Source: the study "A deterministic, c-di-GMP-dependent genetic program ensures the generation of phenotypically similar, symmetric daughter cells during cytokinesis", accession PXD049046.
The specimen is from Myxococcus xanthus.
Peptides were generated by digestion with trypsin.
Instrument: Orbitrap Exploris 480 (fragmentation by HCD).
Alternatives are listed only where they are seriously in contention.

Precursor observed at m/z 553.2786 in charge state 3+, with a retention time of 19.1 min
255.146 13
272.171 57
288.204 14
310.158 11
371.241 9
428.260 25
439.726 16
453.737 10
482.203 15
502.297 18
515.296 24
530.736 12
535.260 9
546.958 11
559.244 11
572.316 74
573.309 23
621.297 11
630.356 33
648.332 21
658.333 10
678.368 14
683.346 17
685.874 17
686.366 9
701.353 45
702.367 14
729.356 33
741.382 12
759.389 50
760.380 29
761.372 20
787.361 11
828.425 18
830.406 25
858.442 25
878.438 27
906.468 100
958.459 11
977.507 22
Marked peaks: y2-NH3 (255.146); y2 (272.171); y3 (371.241); y4 (428.260); y5 (515.296); y6 (572.316); y7-H2O (683.346); y7 (701.353); b6 (729.356); b7 (828.425); y8 (830.406)
Call: AVKWEDVEEGSGVPR, very high
Modifications: none
Share of listed intensity explained: 37%
Bonds covered: 8 of 14
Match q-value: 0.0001
Precursor neutral mass: 1656.814 Da
Residues the ladder does not order: A1-D6, P14-R15